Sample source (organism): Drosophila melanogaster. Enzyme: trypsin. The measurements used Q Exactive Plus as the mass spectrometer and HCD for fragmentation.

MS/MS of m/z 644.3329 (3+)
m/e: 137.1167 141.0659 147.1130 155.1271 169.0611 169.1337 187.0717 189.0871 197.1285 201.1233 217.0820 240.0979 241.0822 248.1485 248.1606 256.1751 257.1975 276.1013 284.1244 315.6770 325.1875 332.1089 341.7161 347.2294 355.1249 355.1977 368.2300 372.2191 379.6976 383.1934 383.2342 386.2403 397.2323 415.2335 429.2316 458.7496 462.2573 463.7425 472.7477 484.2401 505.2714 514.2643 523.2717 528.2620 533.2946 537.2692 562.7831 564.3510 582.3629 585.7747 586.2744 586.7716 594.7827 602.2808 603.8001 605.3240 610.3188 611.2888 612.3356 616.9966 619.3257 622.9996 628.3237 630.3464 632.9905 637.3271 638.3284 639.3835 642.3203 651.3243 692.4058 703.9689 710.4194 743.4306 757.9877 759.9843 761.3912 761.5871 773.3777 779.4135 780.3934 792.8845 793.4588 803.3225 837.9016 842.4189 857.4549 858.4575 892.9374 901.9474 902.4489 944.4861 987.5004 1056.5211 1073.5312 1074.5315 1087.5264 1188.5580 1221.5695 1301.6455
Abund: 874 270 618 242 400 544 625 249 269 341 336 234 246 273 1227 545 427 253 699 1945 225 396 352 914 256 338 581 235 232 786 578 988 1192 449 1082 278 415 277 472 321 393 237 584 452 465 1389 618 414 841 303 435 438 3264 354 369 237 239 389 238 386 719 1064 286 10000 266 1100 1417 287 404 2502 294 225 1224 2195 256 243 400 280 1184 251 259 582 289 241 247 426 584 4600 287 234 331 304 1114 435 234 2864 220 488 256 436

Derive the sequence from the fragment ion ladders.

At charge 3+, a precursor m/z of 644.3329 gives a neutral mass of 1929.977 Da.

y ions: C-terminus first, starting mass water plus a proton (19.018):
y1 147.1130: +128.0952 = K
y2 248.1606: +101.0476 = T
y3 347.2294: +99.0688 = V
y4 462.2573: +115.0279 = D
y5 533.2946: +71.0373 = A
y6 630.3464: +97.0518 = P
y7 743.4306: +113.0842 = L/I
y8 858.4575: +115.0269 = D
y9 987.5004: +129.0429 = E
y10 1074.5315: +87.0311 = S
y11 1221.5695: +147.0380 = M(+15.99)
Remainder from the last y ion to MH+: 709.41 = residues not identified by this step

The b series goes from the N-terminus, and its starting value is a proton (1.007):
b2 257.1975: +256.1902 = maybe K + K
b3 386.2403: +129.0428 = E
b5 582.3629: +196.1226 = a gap consistent with P + V
b6 639.3835: +57.0206 = G
b7 710.4194: +71.0359 = A
b8 857.4549: +147.0355 = M(+15.99)
b9 944.4861: +87.0312 = S
b10 1073.5312: +129.0451 = E
b11 1188.5580: +115.0268 = D
b12 1301.6455: +113.0875 = L/I

Partial sequence: <256.1902>E<196.1226>GAM(ox)SEDLPADVTK. L = Leu or Ile.

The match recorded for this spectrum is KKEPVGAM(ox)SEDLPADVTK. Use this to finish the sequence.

Gap 256.1902 -> KK (256.190)
Gap 196.1226 -> PV (196.121)
The whole peptide comes to 1929.972 Da, against 1929.977 measured.

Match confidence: 99%
Interpreted peaks: y1 = 147.1130, internal PV-CO = 169.1337, internal AD = 187.0717, internal SE-CO = 189.0871, internal PV = 197.1285, internal VT = 201.1233, internal SE = 217.0820, y2 = 248.1606, b2 = 257.1975, internal GAM(ox) = 276.1013, internal PAD = 284.1244, y6^2 = 315.6770, internal PVGA = 325.1875, internal SED = 332.1089, y3 = 347.2294, internal KEP = 355.1977, b3-H2O = 368.2300, y7^2 = 372.2191, internal EPVG = 383.1934, b3 = 386.2403, b8^2 = 429.2316, y4 = 462.2573, b9-H2O^2 = 463.7425, b9^2 = 472.7477, internal PADVT = 484.2401, b10-H2O^2 = 528.2620, y5 = 533.2946, b10^2 = 537.2692, b5-H2O = 564.3510, b5 = 582.3629, b11-H2O^2 = 585.7747, b11-NH3^2 = 586.2744, b11-NH3^2 isotope = 586.7716, b11^2 = 594.7827, y11-H2O^2 = 602.2808, y11^2 = 611.2888, y6-H2O = 612.3356, p-CH4SO^3 = 622.9996, y6 = 630.3464, p-H2O^3 = 638.3284, b6 = 639.3835, b12-H2O^2 = 642.3203, b12^2 = 651.3243, b7-H2O = 692.4058, b7 = 710.4194, y7 = 743.4306, y15^2 = 773.3777, b15^2 = 792.8845, b8-CH4SO = 793.4588, y16^2 = 837.9016, b16^2 = 842.4189, b8 = 857.4549, y8 = 858.4575, b17^2 = 892.9374, y17^2 = 901.9474, y17^2 isotope = 902.4489, b9 = 944.4861, y9 = 987.5004, b10 = 1073.5312, y10 = 1074.5315, b11 = 1188.5580, y11 = 1221.5695, b12 = 1301.6455